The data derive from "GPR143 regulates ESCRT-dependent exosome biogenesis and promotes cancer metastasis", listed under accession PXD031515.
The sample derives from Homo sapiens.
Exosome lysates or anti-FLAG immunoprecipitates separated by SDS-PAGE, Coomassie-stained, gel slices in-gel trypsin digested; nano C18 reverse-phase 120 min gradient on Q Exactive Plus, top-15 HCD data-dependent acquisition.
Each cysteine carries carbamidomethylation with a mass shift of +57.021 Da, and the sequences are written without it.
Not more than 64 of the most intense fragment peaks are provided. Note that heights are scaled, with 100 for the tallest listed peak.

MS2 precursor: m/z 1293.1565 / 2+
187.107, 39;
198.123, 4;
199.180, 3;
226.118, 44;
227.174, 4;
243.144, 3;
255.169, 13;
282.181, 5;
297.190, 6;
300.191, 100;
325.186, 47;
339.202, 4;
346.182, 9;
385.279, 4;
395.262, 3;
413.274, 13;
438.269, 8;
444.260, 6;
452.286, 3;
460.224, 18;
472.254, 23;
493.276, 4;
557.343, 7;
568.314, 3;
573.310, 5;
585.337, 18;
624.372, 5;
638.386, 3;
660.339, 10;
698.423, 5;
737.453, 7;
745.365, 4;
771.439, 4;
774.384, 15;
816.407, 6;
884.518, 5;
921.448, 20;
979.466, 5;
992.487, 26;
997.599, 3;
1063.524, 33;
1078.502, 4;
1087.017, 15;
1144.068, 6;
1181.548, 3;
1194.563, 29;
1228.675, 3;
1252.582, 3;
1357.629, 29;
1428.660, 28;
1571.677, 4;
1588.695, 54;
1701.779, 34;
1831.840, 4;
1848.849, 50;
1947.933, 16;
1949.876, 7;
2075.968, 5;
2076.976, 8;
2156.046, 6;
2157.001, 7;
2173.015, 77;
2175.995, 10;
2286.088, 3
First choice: SVILPQVFLCAYMAAFNSINGNR
Match confidence: 0.99
Close rivals: nothing close
Mass error: +2.1 ppm
Explained intensity: 88%
Bonds covered: 19 of 22
Explained peaks:
187.107, 39 [b2+];
198.123, 4 [int. PQ-CO];
199.180, 3 [int. IL-CO];
226.118, 44 [int. PQ];
227.174, 4 [int. IL];
243.144, 3 [unassigned];
255.169, 13 [unassigned];
282.181, 5 [b3-H2O+];
297.190, 6 [unassigned];
300.191, 100 [b3+];
325.186, 47 [int. PQV];
339.202, 4 [int. LPQ];
346.182, 9 [y3+];
385.279, 4 [a4+];
395.262, 3 [b4-H2O+];
413.274, 13 [b4+];
438.269, 8 [int. LPQV];
444.260, 6 [unassigned];
452.286, 3 [int. ILPQ];
460.224, 18 [y4+];
472.254, 23 [int. PQVF];
493.276, 4 [unassigned];
557.343, 7 [unassigned];
568.314, 3 [unassigned];
573.310, 5 [y5+];
585.337, 18 [int. PQVFL];
624.372, 5 [unassigned];
638.386, 3 [b6+];
660.339, 10 [y6+];
698.423, 5 [unassigned];
737.453, 7 [b7+];
745.365, 4 [int. PQVFLC];
771.439, 4 [unassigned];
774.384, 15 [y7+];
816.407, 6 [unassigned];
884.518, 5 [b8+];
921.448, 20 [y8+];
979.466, 5 [unassigned];
992.487, 26 [y9+];
997.599, 3 [b9+];
1063.524, 33 [y10+];
1078.502, 4 [y19-NH3++];
1087.017, 15 [y19++];
1144.068, 6 [unassigned];
1181.548, 3 [unassigned];
1194.563, 29 [y11+];
1228.675, 3 [b11+];
1252.582, 3 [unassigned];
1357.629, 29 [y12+];
1428.660, 28 [y13+];
1571.677, 4 [y14-NH3+];
1588.695, 54 [y14+];
1701.779, 34 [y15+];
1831.840, 4 [unassigned];
1848.849, 50 [y16+];
1947.933, 16 [y17+];
1949.876, 7 [unassigned];
2075.968, 5 [y18+];
2076.976, 8 [y18+ 13C];
2156.046, 6 [unassigned];
2157.001, 7 [unassigned];
2173.015, 77 [y19+];
2175.995, 10 [unassigned];
2286.088, 3 [y20+]